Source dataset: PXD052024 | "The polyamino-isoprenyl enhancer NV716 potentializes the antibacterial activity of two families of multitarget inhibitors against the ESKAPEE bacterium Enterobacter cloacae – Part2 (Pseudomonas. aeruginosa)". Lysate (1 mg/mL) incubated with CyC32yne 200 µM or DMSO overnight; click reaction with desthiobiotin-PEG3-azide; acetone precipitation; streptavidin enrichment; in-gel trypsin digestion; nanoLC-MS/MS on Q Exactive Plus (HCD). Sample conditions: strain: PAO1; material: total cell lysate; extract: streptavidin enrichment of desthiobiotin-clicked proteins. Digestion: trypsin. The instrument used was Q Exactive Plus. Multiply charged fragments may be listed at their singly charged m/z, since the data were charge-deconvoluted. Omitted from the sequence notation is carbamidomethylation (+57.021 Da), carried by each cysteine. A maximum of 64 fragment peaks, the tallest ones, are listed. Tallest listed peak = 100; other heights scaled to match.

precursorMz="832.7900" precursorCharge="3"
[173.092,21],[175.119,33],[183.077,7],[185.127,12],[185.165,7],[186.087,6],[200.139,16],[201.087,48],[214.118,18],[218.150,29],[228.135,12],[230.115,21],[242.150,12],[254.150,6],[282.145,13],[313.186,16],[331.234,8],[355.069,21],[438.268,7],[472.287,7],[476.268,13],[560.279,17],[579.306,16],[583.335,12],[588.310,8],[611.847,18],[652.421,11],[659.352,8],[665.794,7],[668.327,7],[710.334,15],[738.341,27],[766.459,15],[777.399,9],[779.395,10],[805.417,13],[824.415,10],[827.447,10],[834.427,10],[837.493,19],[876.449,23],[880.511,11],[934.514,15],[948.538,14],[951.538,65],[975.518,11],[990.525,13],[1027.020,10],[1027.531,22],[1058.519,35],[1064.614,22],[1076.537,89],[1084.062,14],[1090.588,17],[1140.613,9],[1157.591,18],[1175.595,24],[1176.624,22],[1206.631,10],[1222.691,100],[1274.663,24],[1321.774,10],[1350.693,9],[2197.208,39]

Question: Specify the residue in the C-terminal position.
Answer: K (lysine).

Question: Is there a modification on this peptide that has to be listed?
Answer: Nope.

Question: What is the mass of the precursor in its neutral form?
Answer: In daltons, 2495.348, from (m/z − 1.00728) × 3.

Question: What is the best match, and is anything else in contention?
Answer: EAVATEHPLQVVGTINANHALLAK, probability 0.99

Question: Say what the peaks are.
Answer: 218.150 = y2 +AK | 331.234 = y3 +L | 652.421 = y6 +HAL | 766.459 = y7 +N | 837.493 = y8 +A | 951.538 = y9 +N | 476.268 = y9(2+) | 1064.614 = y10 +I | 583.335 = y11(2+) +T | 1222.691 = y12 +G | 611.847 = y12(2+) | 1321.774 = y13 +V | 948.538 = y18(2+) | 2197.208 = y21 +ATE | 201.087 = b2 +EA | 738.341 = b7 | 1076.537 = b10 +PLQ | 1175.595 = b11 +V | 588.310 = b11(2+) | 1274.663 = b12 +V | 1027.020 = b20(2+) | 200.139 = y2-18 | 934.514 = y9-17 | 1090.588 = y21-17(2+) | 183.077 = b2-18 | 282.145 = b3-18 | 1058.519 = b10-18 | 1157.591 = b11-18 | 579.306 = b11-18(2+) | 173.092 = a2 | 185.127 = internal-AL | 186.087 = internal-NA | 228.135 = internal-QV | 242.150 = internal-LQ | 438.268 = internal-PLQV | 1027.531 = b20(2+) M+1

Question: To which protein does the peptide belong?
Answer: 2-methylisocitrate lyase (prpB, A0A0C6FFS5), residues 14 to 37.

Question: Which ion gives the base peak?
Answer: The ion at m/z 1222.691 is y12, corresponding to the last 12 residues (GTINANHALLAK), charge 1+.

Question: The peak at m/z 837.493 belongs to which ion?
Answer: m/z: 837.493 | Ion: y8 | Description: the last 8 residues (ANHALLAK), charge 1+